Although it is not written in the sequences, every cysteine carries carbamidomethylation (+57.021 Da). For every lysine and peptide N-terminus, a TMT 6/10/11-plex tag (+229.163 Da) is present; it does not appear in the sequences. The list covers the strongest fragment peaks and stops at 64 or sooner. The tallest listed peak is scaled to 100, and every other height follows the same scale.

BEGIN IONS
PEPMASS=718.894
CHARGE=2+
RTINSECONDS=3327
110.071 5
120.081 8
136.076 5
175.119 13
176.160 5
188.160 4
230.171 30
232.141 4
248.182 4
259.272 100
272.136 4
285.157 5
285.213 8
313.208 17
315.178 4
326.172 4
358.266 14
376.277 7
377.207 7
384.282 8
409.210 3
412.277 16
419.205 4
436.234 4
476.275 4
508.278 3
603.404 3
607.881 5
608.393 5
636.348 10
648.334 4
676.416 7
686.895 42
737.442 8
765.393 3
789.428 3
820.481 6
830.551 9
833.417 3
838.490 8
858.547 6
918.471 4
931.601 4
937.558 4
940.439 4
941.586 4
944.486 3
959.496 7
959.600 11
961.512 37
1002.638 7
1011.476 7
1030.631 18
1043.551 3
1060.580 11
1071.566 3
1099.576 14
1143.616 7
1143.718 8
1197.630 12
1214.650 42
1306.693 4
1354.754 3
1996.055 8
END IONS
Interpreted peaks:
imm F 120.081
y1 175.119
cleaved tag 230.171
y2-NH3 272.136
b1 377.207
b2-CH4SO 412.277
y3-NH3 419.205
y3 436.234
b2 476.275
y5 636.348
precursor-CH4SO^2 686.895
b5-CH4SO 737.442
y6 765.393
b6-CH4SO 838.490
b7-CH4SO 937.558
y8-NH3 944.486
y8 961.512
y9-NH3 1043.551
y9 1060.580
Putative peptide: M[Oxidation]VPVETVFNR (near certain)
Modified residues: oxidation on M1 | Monoisotopic mass: 1435.7696 Da | Bonds covered: 6 of 9 | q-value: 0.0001 | From protein: Chemotaxis protein CheA (cheA, P29072) | Residues: 354-363 | Precursor neutral mass: 1435.773 Da | Residues whose order the peaks leave open: P3-V4, T6-V7, F8-N9

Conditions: The sample is from Bacillus subtilis PY79. Experimental condition: strain: PY79; material: mature spores; extract: high pH reversed-phase peptide fraction; fraction: 4. Cleaved with trypsin. MS used: Orbitrap Fusion.